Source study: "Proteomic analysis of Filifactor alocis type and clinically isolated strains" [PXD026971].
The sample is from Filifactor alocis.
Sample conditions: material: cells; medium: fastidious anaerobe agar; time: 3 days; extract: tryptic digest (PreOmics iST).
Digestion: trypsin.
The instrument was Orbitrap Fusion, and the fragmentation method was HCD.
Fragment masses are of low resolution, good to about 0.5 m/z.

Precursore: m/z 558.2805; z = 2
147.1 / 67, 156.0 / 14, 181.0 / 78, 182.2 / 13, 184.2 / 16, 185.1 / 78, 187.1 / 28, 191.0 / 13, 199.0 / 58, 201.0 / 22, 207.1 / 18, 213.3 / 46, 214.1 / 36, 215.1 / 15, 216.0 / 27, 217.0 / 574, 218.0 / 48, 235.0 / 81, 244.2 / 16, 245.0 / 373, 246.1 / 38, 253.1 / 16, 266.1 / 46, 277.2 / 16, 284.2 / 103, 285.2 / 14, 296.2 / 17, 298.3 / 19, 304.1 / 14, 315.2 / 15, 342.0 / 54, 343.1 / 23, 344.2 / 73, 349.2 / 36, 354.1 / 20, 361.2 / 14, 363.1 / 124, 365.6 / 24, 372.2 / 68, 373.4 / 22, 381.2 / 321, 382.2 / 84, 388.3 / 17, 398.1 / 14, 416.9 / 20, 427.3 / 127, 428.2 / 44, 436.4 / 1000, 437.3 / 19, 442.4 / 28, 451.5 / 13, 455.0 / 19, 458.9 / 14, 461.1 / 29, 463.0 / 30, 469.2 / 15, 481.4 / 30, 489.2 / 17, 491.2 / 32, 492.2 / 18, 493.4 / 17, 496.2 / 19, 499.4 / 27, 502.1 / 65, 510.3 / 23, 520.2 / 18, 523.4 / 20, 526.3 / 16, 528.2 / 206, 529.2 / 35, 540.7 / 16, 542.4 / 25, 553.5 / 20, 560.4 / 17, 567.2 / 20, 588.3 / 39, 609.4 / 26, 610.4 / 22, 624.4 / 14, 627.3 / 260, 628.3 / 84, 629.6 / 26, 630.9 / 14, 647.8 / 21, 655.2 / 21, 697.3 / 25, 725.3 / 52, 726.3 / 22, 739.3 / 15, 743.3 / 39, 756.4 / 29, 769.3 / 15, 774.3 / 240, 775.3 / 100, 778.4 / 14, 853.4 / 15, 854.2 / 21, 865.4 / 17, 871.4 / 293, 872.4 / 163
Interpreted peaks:
mz,ion
147.1,y1 +K
284.2,y2 +H
381.2,y3 +P
528.2,y4 +F
627.3,y5 +V
774.3,y6 +F
871.4,y7 +P
436.4,y7^2+
245.0,b2 +DE
342.0,b3 +P
588.3,b5 +FV
266.1,y2-H2O
363.1,y3-H2O
510.3,y4-H2O
217.0,a2
382.2,y3 M+1
529.2,y4 M+1
628.3,y5 M+1
775.3,y6 M+1
872.4,y7 M+1
Peptide: DEPFVFPHK
Certainty: firm
Mods: none
Formula: C54H74N12O14
Theoretical neutral mass: 1114.5447 Da
Intensity explained: 65%
Backbone bonds with an ion: 7 of 8
Protein match: N-acetyl-gamma-glutamyl-phosphate reductase (argC, D6GTX7)
Location: 272-280
Protein's organism: Filifactor alocis
Observed mass: 1114.546 Da